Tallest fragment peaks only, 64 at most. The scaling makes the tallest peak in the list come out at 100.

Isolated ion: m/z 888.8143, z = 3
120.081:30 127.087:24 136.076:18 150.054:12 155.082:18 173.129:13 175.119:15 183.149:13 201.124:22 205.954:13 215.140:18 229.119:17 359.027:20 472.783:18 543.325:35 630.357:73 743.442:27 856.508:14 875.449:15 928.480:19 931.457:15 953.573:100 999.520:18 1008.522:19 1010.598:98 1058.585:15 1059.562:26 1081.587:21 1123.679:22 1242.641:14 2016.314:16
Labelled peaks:
y1 +R	175.119
y5	543.325
y6 +S	630.357
y7 +L	743.442
y9 +PL	953.573
y10 +G	1010.598
y11 +L	1123.679
b2 +EV	229.119
b9	928.480
b10 +A	999.520
a2	201.124
int. GP-CO	127.087
int. GP	155.082
int. TL	215.140
Rank 1: EVLGLVDMAALENGELGPLLSPGTLR [probable]
Mods: none | Monoisotopic mass: 2663.4204 Da | Precursor mass error: +0.3 ppm | Explained intensity: 63% | Backbone bonds with an ion: 10 of 25 | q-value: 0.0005 | From protein: Exocyst complex component 3-like protein 2 (EXOC3L2, Q2M3D2) | Residues: 387-412 | Species: Homo sapiens | Precursor neutral mass: 2663.421 Da | Residues the ladder does not order: E1-V2, L3-A9, L11-E15, P18-L19, P22-L25

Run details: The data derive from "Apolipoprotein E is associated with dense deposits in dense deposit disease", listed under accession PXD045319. Material from Homo sapiens was analysed. Protein digestion was performed with trypsin.